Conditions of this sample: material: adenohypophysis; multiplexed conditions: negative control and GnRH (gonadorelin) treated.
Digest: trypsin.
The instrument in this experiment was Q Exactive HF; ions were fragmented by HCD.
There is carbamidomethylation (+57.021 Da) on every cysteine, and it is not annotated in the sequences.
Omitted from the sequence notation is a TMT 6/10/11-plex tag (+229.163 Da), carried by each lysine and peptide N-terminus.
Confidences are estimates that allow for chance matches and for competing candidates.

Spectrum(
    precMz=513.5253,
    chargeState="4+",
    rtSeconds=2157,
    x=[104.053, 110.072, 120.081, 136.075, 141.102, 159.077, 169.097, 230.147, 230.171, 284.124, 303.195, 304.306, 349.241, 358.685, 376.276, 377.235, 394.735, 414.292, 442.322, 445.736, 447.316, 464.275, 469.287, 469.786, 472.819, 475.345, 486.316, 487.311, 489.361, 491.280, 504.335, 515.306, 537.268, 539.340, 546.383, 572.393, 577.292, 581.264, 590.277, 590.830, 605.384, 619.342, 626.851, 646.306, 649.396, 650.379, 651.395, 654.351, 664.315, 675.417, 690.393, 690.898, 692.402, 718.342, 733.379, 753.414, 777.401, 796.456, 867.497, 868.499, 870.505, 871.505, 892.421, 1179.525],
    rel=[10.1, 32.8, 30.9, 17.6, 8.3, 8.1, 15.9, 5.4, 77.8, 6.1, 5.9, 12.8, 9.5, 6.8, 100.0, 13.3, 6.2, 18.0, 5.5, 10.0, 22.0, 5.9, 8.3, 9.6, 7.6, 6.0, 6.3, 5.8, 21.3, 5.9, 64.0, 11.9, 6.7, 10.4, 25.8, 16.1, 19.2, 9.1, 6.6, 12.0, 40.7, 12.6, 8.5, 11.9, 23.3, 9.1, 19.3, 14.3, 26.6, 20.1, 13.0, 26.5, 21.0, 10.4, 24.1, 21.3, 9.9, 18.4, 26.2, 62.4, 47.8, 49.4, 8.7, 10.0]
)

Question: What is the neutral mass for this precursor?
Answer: First m/z − 1.00728, then × 4: 2050.072 Da.

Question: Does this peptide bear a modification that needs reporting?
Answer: Nope.

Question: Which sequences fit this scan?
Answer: MSESLDTADPAVTGAK (near certain)

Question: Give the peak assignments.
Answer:
| m/z | ion |
|---|---|
| 376.276 | y1 |
| 447.316 | y2 |
| 504.335 | y3 |
| 605.384 | y4 |
| 303.195 | y4++ |
| 577.292 | b3 |
| 664.315 | b4 |
| 777.401 | b5 |
| 892.421 | b6 |
| 1179.525 | b9 |
| 487.311 | y3-NH3 |
| 646.306 | b4-H2O |
| 284.124 | int(ADP) |
| 104.053 | imm. M |
| 230.171 | cleaved tag |

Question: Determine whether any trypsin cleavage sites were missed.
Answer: None were missed.

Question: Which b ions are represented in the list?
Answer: b3, b4, b5, b6 and b9.

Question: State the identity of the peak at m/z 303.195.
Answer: Ion: y4++. m/z: 303.195. Corresponds to the last 4 residues (TGAK), charge 2+.